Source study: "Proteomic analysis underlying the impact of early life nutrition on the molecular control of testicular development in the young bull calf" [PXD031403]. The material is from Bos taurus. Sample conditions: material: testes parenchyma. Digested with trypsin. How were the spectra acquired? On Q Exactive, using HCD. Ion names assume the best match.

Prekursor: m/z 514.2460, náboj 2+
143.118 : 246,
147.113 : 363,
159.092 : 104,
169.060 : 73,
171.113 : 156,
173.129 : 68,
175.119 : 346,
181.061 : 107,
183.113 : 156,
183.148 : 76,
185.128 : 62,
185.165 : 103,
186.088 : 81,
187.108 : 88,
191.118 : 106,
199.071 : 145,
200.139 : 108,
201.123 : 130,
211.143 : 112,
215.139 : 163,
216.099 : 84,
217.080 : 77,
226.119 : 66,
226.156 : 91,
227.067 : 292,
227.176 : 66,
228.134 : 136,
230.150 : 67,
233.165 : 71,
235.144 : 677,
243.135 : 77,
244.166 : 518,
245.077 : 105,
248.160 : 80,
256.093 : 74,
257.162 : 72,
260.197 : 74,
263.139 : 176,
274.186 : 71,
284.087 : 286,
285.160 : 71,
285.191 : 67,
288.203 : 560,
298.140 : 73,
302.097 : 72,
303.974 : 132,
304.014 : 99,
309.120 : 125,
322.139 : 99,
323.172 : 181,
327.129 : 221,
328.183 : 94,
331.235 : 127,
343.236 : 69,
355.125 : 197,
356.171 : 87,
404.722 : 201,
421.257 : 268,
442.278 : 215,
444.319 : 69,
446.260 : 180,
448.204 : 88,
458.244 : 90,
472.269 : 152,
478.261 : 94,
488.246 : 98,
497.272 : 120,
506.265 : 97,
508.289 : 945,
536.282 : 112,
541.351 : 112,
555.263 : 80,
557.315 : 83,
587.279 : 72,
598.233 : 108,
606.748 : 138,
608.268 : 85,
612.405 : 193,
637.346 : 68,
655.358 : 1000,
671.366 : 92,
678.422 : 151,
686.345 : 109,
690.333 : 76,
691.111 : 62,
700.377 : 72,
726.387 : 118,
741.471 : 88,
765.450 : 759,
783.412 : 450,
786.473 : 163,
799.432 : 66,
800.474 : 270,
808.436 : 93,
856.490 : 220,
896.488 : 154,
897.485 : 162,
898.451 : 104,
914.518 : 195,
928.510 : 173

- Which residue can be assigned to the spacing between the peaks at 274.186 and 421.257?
  Gap of 147.071 observed, consistent with residue mass 147.068 for phenylalanine (F).

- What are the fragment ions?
  y1 = 175.119; y2 = 274.186; y3 = 421.257; y4 = 508.289; y5 = 655.358; y5++ = 328.183; y7 = 783.412; y8 = 898.451; b2 = 245.077; b3 = 302.097; y2-NH3 = 257.162; y5-H2O = 637.346; b2-H2O = 227.067; b3-H2O = 284.087; b4-H2O = 355.125; a2 = 217.080

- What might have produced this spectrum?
  EDGAFSFVR, 99%

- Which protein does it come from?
  Sorting nexin-17 (SNX17, Q5EA77), residues 169 to 177.